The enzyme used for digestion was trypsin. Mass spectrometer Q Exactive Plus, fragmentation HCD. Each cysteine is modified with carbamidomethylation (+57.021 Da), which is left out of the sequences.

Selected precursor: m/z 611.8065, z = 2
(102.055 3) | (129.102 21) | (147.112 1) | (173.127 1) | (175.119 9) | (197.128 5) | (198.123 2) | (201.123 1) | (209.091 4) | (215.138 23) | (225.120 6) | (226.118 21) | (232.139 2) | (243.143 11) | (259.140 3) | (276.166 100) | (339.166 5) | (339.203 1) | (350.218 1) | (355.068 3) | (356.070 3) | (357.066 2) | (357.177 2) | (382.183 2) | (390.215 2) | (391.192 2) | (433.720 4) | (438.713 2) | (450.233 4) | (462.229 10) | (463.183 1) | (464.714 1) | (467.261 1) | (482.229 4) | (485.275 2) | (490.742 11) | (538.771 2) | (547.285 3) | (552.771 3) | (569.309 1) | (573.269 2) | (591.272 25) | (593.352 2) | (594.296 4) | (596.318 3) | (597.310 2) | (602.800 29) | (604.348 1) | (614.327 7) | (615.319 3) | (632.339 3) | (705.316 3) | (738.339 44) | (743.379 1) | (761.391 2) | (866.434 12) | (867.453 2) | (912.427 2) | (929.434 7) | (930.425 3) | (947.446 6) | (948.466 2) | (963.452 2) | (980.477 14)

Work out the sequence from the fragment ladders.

The precursor appears at m/z 611.8065 with charge 2+; its neutral mass is 1221.598 Da.

y ions: C-terminus first, starting mass water plus a proton (19.018):
y1 175.119: +156.101 = R
y2 276.166: +101.047 = T
y3 391.192: +115.026 = D
y4 462.229: +71.037 = A
y5 591.272: +129.043 = E
y6 738.339: +147.067 = F
y7 866.434: +128.095 = K
y8 980.477: +114.043 = N
Between the last y ion and the whole peptide (MH+): 242.13 = a mass that would fit E + L/I, or K + N

Series: b; read from: N-terminus; start: a proton (1.007):
b? 357.177: +356.170 = residues left unassigned
b? 485.275: +128.098 = K
b? 632.339: +147.064 = F
b? 947.446: +315.107 = a mass that would fit E + W
Interval from the last b ion to the full peptide (MH+ less H2O): 257.15 = a mass that would fit E + K, or R + T

These singly charged ions give only part of the sequence: [242.13]NKFEADTR.

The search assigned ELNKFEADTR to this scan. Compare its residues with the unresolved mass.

Gap 242.13 -> EL (242.127)
Calculated mass 1221.599 Da; observed 1221.598 Da.

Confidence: high, 99%
Identified fragments: {"276.166": "y2", "738.339": "y6", "602.800": "precursor-H2O^2", "591.272": "y5", "215.138": "a2", "980.477": "y8", "866.434": "y7", "243.143": "internal NK", "490.742": "y8^2", "462.229": "y4", "175.119": "y1", "614.327": "b5-H2O", "929.434": "b8-H2O", "947.446": "b8", "225.120": "b2-H2O", "339.166": "b3-H2O", "482.229": "y8-NH3^2", "433.720": "y7^2", "547.285": "y9^2", "930.425": "b8-NH3", "102.055": "a1", "632.339": "b5", "259.140": "y2-NH3", "963.452": "y8-NH3", "391.192": "y3", "357.177": "b3", "485.275": "b4", "390.215": "internal NKF", "538.771": "y9-NH3^2", "467.261": "b4-H2O", "463.183": "internal FEAD", "604.348": "a5"}